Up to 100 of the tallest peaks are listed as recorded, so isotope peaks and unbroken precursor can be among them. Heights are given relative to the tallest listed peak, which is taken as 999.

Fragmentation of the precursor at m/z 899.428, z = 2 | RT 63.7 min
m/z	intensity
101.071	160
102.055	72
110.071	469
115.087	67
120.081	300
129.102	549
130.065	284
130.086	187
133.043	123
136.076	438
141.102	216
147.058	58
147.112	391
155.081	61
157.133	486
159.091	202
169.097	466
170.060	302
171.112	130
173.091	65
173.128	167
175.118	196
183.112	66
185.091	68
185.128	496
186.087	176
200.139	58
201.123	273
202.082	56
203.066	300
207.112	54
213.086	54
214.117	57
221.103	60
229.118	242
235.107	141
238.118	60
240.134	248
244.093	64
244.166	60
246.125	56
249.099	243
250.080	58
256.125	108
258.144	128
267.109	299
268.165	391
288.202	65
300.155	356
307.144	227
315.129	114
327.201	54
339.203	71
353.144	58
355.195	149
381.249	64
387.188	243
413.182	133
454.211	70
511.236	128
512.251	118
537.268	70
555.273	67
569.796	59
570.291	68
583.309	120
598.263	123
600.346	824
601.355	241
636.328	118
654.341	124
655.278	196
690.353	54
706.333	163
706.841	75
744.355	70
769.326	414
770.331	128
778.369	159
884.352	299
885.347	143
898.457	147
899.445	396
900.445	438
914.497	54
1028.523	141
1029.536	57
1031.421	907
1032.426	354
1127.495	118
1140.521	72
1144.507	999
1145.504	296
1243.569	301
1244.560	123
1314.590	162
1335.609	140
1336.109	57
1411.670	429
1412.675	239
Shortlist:
#1 ALDSPAVIFDNGSGFC(+57.02)K [0.99]
Formula: C79H120N20O26S
Calculated mass: 1796.8403 Da
Explained intensity: 58%
Bonds covered: 15 of 16
Precursor neutral mass: 1796.841 Da
Ions assigned:
1144.507  y10
1031.421  y9
129.102  y1-H2O
185.128  b2
157.133  a2
169.097  PA internal
1411.670  y13
769.326  y7
268.165  PAV internal
147.112  y1
300.155  b3
1032.426  y9+i
1243.569  y11
120.081  immonium F
203.066  DS internal
884.352  y8
1145.504  y10+i
201.123  LD-CO internal
387.188  b4
229.118  LD internal
1412.675  y13+i
307.144  y2
141.102  PA-CO internal
655.278  y6
130.086  y1-NH3
706.333  y13^2
1314.590  y12
355.195  SPAV internal
885.347  y8+i
171.112  AV internal
511.236  y4
770.331  y7+i
654.341  b7
598.263  y5
133.043  immonium C(cam)
636.328  b7-H2O
1127.495  y10-NH3
706.841  y13^2+i
454.211  y3
537.268  b6-H2O
185.091  SP internal
555.273  b6
381.249  PAVI internal
202.082  GSG internal
914.497  b9

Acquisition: Sample from Homo sapiens. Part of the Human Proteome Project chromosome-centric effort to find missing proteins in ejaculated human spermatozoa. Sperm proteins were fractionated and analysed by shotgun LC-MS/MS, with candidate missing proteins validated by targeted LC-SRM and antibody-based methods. Sample conditions: material: ejaculated spermatozoa. Fragmented using HCD.